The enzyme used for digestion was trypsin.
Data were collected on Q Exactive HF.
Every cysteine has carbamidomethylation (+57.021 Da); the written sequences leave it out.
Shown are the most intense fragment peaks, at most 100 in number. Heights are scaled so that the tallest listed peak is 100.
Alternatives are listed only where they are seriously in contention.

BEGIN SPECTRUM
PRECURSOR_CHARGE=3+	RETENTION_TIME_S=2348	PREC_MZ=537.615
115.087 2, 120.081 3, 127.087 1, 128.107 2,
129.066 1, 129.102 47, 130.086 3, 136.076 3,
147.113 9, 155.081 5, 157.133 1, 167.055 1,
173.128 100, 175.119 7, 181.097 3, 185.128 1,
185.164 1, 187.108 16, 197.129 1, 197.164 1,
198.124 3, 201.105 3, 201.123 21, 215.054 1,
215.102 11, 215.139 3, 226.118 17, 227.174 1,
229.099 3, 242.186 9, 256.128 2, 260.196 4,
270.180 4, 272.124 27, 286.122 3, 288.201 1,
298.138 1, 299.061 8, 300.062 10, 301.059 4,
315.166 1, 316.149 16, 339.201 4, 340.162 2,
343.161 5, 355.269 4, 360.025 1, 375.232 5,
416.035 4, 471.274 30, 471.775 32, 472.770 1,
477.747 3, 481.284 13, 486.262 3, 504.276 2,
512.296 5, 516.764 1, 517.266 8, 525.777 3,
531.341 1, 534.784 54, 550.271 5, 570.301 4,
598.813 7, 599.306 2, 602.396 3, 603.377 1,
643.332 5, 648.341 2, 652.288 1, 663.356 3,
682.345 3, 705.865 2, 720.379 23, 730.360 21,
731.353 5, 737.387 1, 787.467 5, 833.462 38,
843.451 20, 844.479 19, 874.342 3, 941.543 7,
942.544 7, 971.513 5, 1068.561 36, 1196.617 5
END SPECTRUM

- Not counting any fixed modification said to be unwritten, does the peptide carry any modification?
  No reportable modification.

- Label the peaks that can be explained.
  129.066 -> int(GA), 173.128 -> a2, 175.119 -> y1, 187.108 -> int(VD-CO), 198.124 -> int(PQ-CO), 201.123 -> b2, 215.102 -> int(VD), 226.118 -> int(PQ), 272.124 -> int(DVG), 288.201 -> y2, 298.138 -> b3-H2O, 316.149 -> b3, 339.201 -> int(PQL), 343.161 -> int(DVGA), 375.232 -> y3, 477.747 -> y8-NH3++, 486.262 -> y8++, 512.296 -> y4, 525.777 -> y9-H2O++, 534.784 -> y9++, 570.301 -> y10++, 598.813 -> y11++, 643.332 -> y5, 648.341 -> y12++, 705.865 -> y13++, 730.360 -> y6, 843.451 -> y7, 971.513 -> y8, 1068.561 -> y9, 1196.617 -> y11

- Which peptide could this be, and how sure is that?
  TVDVGAPQLSMHSIR
ID confidence: very strong
Other contenders: n/a

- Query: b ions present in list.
  b2 and b3.

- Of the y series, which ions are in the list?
  y1, y2, y3, y4, y5, y6, y7, y8, y9, y10, y11, y12 and y13.

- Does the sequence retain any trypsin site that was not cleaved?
  No missed cleavages.

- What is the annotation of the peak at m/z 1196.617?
  The ion y11 accounts for m/z 1196.617: the last 11 residues (GAPQLSMHSIR), charge 1+.